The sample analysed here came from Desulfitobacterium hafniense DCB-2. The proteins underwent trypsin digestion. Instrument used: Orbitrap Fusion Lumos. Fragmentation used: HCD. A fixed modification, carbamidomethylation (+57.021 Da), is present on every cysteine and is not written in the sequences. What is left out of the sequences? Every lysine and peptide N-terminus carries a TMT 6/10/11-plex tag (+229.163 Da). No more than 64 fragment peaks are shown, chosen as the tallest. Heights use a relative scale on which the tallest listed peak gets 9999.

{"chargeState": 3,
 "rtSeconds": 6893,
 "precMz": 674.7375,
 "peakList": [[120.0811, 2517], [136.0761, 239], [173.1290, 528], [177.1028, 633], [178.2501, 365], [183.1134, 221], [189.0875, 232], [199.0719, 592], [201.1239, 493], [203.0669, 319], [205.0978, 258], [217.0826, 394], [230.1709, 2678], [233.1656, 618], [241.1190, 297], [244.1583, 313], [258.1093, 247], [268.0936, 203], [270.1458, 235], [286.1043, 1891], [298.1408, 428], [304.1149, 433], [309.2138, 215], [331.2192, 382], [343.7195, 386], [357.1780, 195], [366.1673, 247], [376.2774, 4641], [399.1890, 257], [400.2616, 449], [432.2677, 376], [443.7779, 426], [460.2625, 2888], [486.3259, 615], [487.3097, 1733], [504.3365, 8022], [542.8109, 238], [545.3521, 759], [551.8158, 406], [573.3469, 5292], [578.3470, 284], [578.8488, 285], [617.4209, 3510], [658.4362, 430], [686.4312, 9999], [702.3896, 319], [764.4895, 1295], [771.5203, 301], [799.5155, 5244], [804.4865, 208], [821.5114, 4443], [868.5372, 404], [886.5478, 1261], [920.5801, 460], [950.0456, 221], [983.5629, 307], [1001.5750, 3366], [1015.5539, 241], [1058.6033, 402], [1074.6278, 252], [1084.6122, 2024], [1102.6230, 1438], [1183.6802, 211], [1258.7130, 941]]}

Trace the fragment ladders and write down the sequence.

The precursor, m/z 674.7375 with charge state 3+, has neutral mass 2021.191 Da.

The y series is read from the C-terminus and starts from water plus a proton (19.018):
y1 376.2774: +357.2596 = K(+229.16)
y2 504.3365: +128.0591 = Q
y3 617.4209: +113.0844 = L/I
y4 764.4895: +147.0686 = F
y5 821.5114: +57.0219 = G
y6 920.5801: +99.0687 = V
Last y ion to MH+: 1101.62 = an unresolved gap

Reading the b ions from the N-terminus, with a proton (1.007) as the start:
b1 331.2192: +330.2119 = T with the terminal +229.16
b2 460.2625: +129.0433 = E
b3 573.3469: +113.0844 = L/I
b4 686.4312: +113.0843 = L/I
b5 799.5155: +113.0843 = L/I
b6 886.5478: +87.0323 = S
b7 1001.5750: +115.0272 = D
b8 1102.6230: +101.0480 = T
b? 1258.7130: +156.0900 = a gap, perhaps R, or G + V

Result: TEILLSDTVGFIQK, 2021.181 Da (calculated). The ladders do not distinguish L from I.

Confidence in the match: high
Interpreted peaks: immonium F (120.0811), internal-LS-28 (173.1290), internal-GF-28 (177.1028), internal-LS-18 (183.1134), internal-DT-28 (189.0875), internal-DT-18 (199.0719), internal-LS (201.1239), internal-SD (203.0669), internal-GF (205.0978), internal-DT (217.0826), intact tag (230.1709), y2-17^2 (244.1583), internal-SDT-18 (286.1043), internal-SDT (304.1149), y3^2 (309.2138), b1 (331.2192), y1 (376.2774), a2 (432.2677), b2 (460.2625), y2-18 (486.3259), y2-17 (487.3097), y2 (504.3365), a3 (545.3521), b3 (573.3469), y3 (617.4209), a4 (658.4362), b4 (686.4312), y4 (764.4895), a5 (771.5203), b5 (799.5155), y5-17 (804.4865), y5 (821.5114), b6-18 (868.5372), b6 (886.5478), y6 (920.5801), b7-18 (983.5629), b7 (1001.5750), a8 (1074.6278), b8-18 (1084.6122), b8 (1102.6230), b9-18 (1183.6802), b10 (1258.7130)